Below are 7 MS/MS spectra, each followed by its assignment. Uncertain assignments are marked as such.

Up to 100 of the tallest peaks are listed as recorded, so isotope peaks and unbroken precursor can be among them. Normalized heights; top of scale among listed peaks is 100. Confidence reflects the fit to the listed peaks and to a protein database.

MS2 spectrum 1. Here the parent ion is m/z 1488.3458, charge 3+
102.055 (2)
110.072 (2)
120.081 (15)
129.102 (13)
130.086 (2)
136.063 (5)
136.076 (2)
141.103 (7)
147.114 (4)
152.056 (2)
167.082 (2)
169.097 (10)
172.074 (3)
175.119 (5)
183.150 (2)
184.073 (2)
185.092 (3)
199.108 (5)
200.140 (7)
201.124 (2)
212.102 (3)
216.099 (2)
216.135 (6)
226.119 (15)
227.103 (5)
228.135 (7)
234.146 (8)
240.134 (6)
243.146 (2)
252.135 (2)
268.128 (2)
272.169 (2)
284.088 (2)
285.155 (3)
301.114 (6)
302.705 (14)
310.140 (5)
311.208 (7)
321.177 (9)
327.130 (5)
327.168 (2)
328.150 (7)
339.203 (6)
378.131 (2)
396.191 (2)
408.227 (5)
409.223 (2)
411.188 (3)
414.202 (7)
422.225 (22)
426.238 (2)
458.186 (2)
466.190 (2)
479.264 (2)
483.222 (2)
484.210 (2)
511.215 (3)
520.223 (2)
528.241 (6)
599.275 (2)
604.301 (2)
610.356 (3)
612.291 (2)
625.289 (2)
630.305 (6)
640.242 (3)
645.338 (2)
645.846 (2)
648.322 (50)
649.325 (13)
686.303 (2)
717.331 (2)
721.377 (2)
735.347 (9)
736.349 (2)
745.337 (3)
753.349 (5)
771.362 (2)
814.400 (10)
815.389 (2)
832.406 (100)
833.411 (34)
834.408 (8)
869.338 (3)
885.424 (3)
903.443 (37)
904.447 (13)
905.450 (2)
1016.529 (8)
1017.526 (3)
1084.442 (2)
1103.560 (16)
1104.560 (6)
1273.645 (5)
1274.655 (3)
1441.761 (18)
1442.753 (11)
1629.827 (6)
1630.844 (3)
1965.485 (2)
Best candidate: unassigned

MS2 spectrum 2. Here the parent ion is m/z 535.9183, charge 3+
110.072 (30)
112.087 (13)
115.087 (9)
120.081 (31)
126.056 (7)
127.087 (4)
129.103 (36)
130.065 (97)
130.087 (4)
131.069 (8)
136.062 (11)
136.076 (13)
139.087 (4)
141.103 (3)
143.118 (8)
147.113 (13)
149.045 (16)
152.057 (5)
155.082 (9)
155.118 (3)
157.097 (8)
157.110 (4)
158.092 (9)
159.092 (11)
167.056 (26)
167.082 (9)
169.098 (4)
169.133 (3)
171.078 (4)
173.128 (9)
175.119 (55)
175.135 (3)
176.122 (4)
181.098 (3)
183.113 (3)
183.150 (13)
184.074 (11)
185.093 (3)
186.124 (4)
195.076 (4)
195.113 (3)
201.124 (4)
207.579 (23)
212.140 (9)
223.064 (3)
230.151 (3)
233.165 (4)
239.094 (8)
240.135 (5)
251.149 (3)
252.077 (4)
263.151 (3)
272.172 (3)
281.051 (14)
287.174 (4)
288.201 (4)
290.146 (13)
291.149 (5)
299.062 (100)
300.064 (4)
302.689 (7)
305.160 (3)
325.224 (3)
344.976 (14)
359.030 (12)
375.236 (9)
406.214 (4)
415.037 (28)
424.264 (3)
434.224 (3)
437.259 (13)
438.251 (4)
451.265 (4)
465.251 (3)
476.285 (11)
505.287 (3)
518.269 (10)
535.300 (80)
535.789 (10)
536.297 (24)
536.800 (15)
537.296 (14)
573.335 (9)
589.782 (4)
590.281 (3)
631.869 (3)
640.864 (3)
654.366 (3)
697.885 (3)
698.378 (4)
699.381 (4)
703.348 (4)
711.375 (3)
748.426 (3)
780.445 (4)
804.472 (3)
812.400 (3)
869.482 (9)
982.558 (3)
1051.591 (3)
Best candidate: no reliable match

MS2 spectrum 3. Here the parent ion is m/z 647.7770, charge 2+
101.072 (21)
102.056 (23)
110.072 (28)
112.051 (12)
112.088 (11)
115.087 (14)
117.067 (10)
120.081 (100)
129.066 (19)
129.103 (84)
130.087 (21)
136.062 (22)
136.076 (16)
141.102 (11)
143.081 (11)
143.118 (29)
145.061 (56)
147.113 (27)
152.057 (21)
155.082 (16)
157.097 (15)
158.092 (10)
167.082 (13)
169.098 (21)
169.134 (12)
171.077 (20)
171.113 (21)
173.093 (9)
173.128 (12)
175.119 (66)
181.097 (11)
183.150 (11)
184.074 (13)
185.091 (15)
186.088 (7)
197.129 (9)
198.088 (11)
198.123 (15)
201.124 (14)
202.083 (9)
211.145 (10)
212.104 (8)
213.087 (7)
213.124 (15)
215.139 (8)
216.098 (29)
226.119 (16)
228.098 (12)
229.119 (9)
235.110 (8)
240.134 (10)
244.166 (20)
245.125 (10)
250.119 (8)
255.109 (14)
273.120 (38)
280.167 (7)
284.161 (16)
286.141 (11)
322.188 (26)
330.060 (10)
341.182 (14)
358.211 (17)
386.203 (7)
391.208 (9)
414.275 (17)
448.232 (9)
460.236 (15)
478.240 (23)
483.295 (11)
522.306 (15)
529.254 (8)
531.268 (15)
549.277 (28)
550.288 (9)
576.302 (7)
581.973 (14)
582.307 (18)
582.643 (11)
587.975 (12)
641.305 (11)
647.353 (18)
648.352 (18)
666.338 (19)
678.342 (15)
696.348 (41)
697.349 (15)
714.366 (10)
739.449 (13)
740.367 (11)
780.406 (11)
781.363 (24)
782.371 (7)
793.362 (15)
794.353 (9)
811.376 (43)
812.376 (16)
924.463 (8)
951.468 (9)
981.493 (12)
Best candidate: SGAGLDFASS[+79.9663]FR 80% / SGAGLDFAS[+79.9663]SFR 15%
Peaks accounted for (best match):
- immonium R-NH3, 112.088
- a2, 117.067
- immonium F, 120.081
- b2, 145.061
- y1-NH3, 158.092
- y1, 175.119
- internal GAG, 186.088
- b3-H2O, 198.088
- b3, 216.098
- a4, 245.125
- b4-H2O, 255.109
- b4, 273.120
- internal GLD, 286.141
- y2, 322.188
- a5, 358.211
- b5, 386.203
- y3-H3PO4, 391.208
- y4-H3PO4, 478.240
- y5-H3PO4, 549.277
- y5-H3PO4 iso1, 550.288
- y6-H3PO4, 696.348
- y6-H3PO4 iso1, 697.349
- y7-H3PO4, 811.376
- y7-H3PO4 iso1, 812.376
- y8-H3PO4, 924.463

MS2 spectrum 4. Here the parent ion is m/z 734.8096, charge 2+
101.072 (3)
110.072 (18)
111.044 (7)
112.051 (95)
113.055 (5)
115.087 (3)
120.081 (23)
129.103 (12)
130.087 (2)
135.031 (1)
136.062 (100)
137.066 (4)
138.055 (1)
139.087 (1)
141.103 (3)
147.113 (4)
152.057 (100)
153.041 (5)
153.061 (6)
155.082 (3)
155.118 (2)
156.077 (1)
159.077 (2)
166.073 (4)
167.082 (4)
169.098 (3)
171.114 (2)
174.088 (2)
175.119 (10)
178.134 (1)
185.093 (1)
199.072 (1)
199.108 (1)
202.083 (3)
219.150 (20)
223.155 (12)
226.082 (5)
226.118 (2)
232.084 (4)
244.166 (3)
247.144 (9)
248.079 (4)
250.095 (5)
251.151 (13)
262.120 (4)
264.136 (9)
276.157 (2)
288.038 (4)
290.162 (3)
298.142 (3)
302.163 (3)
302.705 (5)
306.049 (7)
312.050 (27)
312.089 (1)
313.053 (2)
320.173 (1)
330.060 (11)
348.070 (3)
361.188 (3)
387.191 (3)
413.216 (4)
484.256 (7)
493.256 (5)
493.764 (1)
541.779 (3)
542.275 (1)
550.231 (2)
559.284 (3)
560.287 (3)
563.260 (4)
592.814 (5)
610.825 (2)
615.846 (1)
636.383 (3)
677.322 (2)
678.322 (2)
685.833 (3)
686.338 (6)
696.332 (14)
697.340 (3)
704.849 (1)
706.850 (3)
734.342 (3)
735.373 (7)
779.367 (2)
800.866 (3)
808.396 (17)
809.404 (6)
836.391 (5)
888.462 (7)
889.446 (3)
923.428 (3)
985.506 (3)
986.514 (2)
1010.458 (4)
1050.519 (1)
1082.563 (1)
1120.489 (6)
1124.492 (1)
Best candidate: VFNSSGT[+79.9663]PDAHEK 75% / VFNSS[+79.9663]GTPDAHEK 10% / VFNS[+79.9663]SGTPDAHEK 10%
Peaks accounted for (best match):
- immonium H, 110.072
- immonium F, 120.081
- y1-H2O, 129.103
- y1-NH3, 130.087
- y1, 147.113
- a2, 219.150
- b2, 247.144
- y2, 276.157
- b3, 361.188
- y3, 413.216
- y4, 484.256
- y6-H2O, 678.322
- y6, 696.332
- y6 iso1, 697.340
- y7-H3PO4, 779.367
- y8-H3PO4, 836.391
- y9-H3PO4, 923.428
- y10-H3PO4, 1010.458
- y11-H3PO4, 1124.492

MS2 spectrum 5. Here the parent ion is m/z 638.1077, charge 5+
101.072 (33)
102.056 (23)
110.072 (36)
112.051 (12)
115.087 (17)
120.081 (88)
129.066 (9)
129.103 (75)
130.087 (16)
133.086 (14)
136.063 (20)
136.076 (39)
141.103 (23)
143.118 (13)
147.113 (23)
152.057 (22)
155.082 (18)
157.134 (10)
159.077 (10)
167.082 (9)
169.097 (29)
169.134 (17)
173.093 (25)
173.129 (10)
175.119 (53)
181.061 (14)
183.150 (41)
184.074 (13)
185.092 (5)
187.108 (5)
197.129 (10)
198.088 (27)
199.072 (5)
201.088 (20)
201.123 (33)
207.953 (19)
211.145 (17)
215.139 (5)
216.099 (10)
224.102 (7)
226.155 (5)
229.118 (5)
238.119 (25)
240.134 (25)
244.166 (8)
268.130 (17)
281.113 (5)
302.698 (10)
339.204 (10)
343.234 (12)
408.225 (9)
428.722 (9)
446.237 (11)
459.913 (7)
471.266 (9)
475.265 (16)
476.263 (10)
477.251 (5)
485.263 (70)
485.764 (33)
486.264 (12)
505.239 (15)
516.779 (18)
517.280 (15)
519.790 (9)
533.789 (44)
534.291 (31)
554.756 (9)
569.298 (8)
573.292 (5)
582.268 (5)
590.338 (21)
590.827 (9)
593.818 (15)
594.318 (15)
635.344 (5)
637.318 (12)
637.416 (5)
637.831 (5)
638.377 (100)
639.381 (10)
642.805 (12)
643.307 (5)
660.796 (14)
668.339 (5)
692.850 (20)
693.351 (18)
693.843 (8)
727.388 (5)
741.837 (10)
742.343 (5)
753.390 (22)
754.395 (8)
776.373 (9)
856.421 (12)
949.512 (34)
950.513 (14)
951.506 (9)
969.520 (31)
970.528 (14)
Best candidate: unidentified

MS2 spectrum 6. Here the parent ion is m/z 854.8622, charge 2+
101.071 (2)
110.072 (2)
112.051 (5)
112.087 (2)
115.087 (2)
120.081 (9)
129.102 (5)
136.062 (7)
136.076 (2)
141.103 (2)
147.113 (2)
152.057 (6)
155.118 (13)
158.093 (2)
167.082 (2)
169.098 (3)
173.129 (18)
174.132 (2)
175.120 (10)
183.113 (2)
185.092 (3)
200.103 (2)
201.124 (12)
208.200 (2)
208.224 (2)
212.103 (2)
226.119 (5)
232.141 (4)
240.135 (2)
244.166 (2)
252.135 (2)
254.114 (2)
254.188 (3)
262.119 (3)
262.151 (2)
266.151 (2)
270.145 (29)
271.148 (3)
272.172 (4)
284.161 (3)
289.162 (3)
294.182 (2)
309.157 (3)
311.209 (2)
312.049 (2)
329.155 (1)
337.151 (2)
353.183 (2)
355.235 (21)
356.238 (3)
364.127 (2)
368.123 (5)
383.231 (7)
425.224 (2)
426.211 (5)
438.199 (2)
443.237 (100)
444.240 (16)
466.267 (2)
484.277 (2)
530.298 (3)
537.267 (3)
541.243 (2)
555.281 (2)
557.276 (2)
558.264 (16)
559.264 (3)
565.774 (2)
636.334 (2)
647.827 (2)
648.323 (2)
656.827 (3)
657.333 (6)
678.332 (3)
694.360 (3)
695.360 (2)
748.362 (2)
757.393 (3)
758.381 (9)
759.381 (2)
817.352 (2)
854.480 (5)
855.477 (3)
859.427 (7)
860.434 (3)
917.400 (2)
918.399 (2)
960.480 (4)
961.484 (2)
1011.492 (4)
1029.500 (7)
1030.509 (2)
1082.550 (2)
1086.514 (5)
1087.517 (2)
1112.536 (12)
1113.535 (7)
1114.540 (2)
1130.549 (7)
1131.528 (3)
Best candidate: TVS[+79.9663]ITS[+79.9663]TTTVDPNGR 90% / T[+79.9663]VSITS[+79.9663]TTTVDPNGR 5%
Mods: phosphorylation on S3 and phosphorylation on S6
Molecular formula: C63H111N19O32P2
Share of listed intensity explained: 57%
Bonds covered: 10 of 14
Stretches of unproven order: T1-V2, I4-S6, P12-N13
Peaks accounted for (best match):
- immonium R-NH3, 112.087
- y1-NH3, 158.093
- a2, 173.129
- a2 iso1, 174.132
- y1, 175.120
- b2-H2O, 183.113
- b2, 201.124
- internal PN, 212.103
- y2, 232.141
- b3-H3PO4, 270.145
- b3-H3PO4 iso1, 271.148
- y3-NH3, 329.155
- b3, 368.123
- b4-H3PO4, 383.231
- y4-H2O, 425.224
- y4-NH3, 426.211
- y4, 443.237
- y4 iso1, 444.240
- b5-H3PO4, 484.277
- y5-NH3, 541.243
- y5, 558.264
- y5 iso1, 559.264
- y11-H3PO4++, 565.774
- y6, 657.333
- y7, 758.381
- y7 iso1, 759.381
- y8, 859.427
- y8 iso1, 860.434
- y9, 960.480
- y9 iso1, 961.484
- y10-H3PO4, 1029.500
- y10-H3PO4 iso1, 1030.509
- y11-H3PO4, 1130.549

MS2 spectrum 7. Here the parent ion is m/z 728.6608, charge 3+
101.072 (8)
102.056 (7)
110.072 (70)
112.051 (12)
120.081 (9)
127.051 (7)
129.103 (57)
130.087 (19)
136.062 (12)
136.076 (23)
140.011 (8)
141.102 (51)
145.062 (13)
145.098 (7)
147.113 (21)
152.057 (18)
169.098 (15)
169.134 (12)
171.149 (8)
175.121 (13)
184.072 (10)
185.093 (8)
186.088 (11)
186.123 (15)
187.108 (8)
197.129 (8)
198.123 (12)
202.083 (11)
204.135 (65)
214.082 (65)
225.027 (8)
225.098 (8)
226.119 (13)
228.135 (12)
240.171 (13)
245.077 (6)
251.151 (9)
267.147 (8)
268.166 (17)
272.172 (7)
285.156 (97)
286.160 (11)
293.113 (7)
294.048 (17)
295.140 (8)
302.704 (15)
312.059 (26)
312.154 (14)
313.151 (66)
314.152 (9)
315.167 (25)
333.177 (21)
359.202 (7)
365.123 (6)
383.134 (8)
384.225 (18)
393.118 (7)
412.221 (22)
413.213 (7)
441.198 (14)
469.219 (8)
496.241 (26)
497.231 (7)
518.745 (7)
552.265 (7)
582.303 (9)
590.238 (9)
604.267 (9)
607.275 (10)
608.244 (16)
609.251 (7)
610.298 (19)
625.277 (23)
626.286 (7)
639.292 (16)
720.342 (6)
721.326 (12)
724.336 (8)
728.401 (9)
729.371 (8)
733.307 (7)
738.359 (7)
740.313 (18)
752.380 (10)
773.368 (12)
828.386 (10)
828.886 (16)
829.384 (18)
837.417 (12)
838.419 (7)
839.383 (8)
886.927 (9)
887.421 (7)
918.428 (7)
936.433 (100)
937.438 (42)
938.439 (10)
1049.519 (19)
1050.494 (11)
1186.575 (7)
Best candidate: not identified

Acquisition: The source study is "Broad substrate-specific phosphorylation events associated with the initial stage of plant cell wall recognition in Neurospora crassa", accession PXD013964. Material from Neurospora crassa was analysed. Acquisition was done on Q Exactive.